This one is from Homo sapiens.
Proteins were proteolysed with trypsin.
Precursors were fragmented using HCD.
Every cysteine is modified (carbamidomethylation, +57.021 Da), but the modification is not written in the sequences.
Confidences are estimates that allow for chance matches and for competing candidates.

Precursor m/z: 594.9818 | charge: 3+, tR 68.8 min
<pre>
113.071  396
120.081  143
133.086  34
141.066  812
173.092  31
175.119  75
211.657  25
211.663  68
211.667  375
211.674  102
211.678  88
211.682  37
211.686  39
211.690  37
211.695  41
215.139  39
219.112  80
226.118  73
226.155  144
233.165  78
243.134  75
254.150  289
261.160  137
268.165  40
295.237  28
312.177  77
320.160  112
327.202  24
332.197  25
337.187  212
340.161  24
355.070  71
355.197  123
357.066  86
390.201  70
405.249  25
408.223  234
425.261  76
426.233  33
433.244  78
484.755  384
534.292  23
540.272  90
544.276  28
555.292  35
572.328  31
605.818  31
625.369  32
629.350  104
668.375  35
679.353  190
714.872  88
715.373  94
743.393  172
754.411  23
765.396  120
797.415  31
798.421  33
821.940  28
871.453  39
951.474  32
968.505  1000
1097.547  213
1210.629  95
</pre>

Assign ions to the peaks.
y1 +R = 175.119, y2 +H = 312.177, y3 +L = 425.261, y4 +F = 572.328, y5 +G = 629.350, y6 +N = 743.393, y7 +Q = 871.453, y8 +P = 968.505, y8²⁺ = 484.755, y9 +E = 1097.547, y10 +L = 1210.629, y10²⁺ = 605.818, y11²⁺ +F = 679.353, y12²⁺ +A = 714.872, y13²⁺ +T = 765.396, y14²⁺ +L = 821.940, b1 +[Carbamyl]-P = 141.066, b2 +L = 254.150, b3 +T = 355.197, b4 +A = 426.233, y8-NH3 = 951.474, y9-H2O²⁺ = 540.272, b3-H2O = 337.187, b4-H2O = 408.223, b5-H2O = 555.292, b6-H2O = 668.375, b7-H2O = 797.415, a1 = 113.071, a2 = 226.155, a3 = 327.202, TA internal = 173.092, LT internal = 215.139, AF internal = 219.112, PQ internal = 226.118, FL-CO internal = 233.165, LE internal = 243.134, FL internal = 261.160, TAF internal = 320.160, AFL internal = 332.197, PQN internal = 340.161, FLE internal = 390.201, LTAF internal = 433.244, F immonium = 120.081, y12²⁺ M+1 = 715.373

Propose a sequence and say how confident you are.
[Carbamyl]-PLTAFLEPQNGFLHR
Confidence in the match: 99%

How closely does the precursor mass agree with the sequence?
Error +1.3 ppm vs. calculated m/z 594.9810.

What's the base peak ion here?
The peak at m/z 968.505 is the ion y8, which here means the last 8 residues (PQNGFLHR), charge 1+.

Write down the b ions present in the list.
b1, b2, b3 and b4.

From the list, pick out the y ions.
y1, y2, y3, y4, y5, y6, y7, y8, y9, y10, y11, y12, y13 and y14.